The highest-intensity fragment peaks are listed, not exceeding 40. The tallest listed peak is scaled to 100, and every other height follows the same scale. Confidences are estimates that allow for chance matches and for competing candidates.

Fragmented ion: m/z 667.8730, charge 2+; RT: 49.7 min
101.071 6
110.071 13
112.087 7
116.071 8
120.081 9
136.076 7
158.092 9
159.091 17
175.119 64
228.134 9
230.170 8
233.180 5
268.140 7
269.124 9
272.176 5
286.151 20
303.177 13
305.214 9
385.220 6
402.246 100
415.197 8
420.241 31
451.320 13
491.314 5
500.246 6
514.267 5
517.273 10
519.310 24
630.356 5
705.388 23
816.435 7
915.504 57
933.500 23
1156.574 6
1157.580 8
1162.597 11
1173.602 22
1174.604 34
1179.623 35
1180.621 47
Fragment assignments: y1+ +R 175.119, y2+ +Q 303.177, y3+ +V 402.246, y4+ +D 517.273, y5+ +I 630.356, y6+ +W 816.435, y7+ +V 915.504, b1+ +[TMTpro]-D 420.241, b2+ +V 519.310, b3+ +W 705.388, b5+ +ID 933.500, y1-NH3+ 158.092, y2-NH3+ 286.151, y3-NH3+ 385.220, y4-NH3+ 500.246, a2+ 491.314, int VQ 228.134, int WID 415.197, int VWID 514.267, immonium Q 101.071, immonium R-NH3 112.087, immonium W 159.091, cleaved tag 305.214
Potential peptides:
1) [TMTpro]-DVWIDVQR | almost certain, 99%
Molecular formula: C54[13C]7H96N14[15N]2O17; Theoretical neutral mass: 1333.7315 Da; Mass error: -0.0 ppm; Protein: Cytoplasmic dynein 1 heavy chain 1 (DYNC1H1, Q14204); Taxon: Homo sapiens; Termini: one end was not made by the enzyme; Residues the ladder does not order: none

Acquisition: The sample originates from Homo sapiens. Sample conditions: strain: HEK293; material: cells; fraction: 8. Proteins were proteolysed with trypsin. Instrument: Q Exactive; fragmentation: HCD.